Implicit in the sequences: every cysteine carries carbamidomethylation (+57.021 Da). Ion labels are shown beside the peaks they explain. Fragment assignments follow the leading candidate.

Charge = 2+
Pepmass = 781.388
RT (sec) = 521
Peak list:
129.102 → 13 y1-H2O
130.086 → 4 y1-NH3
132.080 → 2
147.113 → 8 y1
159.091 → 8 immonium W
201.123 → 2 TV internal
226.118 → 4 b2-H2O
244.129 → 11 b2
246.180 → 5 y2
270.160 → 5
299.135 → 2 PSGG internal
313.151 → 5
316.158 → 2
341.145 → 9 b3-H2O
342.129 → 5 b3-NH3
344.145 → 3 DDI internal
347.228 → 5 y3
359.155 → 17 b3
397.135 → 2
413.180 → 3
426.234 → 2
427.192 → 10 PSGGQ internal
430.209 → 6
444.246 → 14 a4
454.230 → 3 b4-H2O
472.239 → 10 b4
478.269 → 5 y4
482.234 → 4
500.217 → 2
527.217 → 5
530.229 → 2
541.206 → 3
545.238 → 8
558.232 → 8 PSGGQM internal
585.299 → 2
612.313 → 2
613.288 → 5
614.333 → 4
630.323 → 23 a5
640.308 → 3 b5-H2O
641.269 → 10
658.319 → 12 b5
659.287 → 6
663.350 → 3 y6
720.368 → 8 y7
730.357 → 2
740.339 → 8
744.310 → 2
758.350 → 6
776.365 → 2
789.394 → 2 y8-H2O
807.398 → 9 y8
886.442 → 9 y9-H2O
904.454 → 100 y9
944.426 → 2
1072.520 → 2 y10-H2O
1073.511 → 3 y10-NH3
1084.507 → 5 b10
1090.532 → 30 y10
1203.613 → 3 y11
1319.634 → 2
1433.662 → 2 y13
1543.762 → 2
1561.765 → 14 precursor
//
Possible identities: {"KDDIWPSGGQMTVK": "confident"}
Modified residues: none
Elemental formula: C68H108N18O22S
Theoretical neutral mass: 1560.7606 Da
Measured neutral mass: 1560.761 Da

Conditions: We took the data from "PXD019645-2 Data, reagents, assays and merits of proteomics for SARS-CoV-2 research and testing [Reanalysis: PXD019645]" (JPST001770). Cell line proteomes, deep-scale with peptide fractionation; LC-MS/MS on an Orbitrap Fusion Lumos; reanalysed with MaxQuant. Proteins were cut into peptides with trypsin. MS used: Orbitrap Fusion Lumos.